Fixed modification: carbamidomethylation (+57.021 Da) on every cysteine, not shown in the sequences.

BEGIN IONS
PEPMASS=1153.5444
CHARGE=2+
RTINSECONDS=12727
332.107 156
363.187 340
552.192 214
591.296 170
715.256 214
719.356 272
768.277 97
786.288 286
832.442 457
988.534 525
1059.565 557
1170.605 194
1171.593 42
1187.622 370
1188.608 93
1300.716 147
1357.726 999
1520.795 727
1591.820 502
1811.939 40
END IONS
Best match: DTDYGYAYGLQAGVIQDITDK [secure]
Mass error: -0.3 ppm; Matched intensity: 97%; Bond coverage: 13 of 20; Protein match: Outer membrane protein H1 (oprH, Q88NM2); Taxon: Pseudomonas putida; Precursor neutral mass: 2305.074 Da
Peak labels: {"332.11": "b3", "363.19": "y3", "552.19": "b5", "591.30": "y5", "715.26": "b6", "719.36": "y6", "768.28": "b7-H2O", "786.29": "b7", "832.44": "y7", "988.53": "y9", "1059.57": "y10", "1170.61": "y11-NH3", "1187.62": "y11", "1300.72": "y12", "1357.73": "y13", "1520.80": "y14", "1591.82": "y15"}

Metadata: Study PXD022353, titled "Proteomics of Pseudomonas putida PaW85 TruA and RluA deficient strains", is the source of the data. The sample originates from Pseudomonas putida KT2440. Recorded for this sample: strain: PaW85 (KT2440 isogenic); material: whole cells; genotype: wild type; medium: M9 glucose + casamino acids; time: mid-log phase. Digestion was done with trypsin. Data were collected on LTQ Orbitrap XL.